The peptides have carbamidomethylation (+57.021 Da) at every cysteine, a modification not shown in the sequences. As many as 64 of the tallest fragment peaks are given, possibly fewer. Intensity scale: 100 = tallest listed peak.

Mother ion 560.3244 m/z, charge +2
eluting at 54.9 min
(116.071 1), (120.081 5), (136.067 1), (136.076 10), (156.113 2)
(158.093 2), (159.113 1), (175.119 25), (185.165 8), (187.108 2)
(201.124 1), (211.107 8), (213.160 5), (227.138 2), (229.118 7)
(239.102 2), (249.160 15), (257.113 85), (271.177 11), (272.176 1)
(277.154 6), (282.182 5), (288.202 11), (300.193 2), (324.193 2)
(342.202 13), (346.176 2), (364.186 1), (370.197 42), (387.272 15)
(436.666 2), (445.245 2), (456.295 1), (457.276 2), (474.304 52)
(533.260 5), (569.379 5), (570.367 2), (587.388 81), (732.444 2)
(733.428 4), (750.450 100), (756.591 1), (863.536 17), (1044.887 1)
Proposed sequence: [Acetyl]-DVLYLSVIR 0.99
Protein's organism: Homo sapiens
Peak identities: y1 at 175.119, y2 at 288.202, y3 at 387.272, y4 at 474.304, y5 at 587.388, y6 at 750.450, y7 at 863.536, b2 at 257.113, b3 at 370.197, b4 at 533.260, y1-NH3 at 158.093, y2-NH3 at 271.177, y4-H2O at 456.295, y4-NH3 at 457.276, y5-H2O at 569.379, y5-NH3 at 570.367, y6-H2O at 732.444, y6-NH3 at 733.428, b2-H2O at 239.102, a2 at 229.118, a3 at 342.202, int SV-CO at 159.113, int VL-CO at 185.165, int SV at 187.108, int LS at 201.124, int VL at 213.160, int LY-CO at 249.160, int LY at 277.154, int LSV-H2O at 282.182, int LSV at 300.193, int YLS-H2O at 346.176, int YLS at 364.186, Imm-Y at 136.076

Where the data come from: The sample was sourced from Homo sapiens. Protease used: trypsin. Fragmentation was carried out by HCD.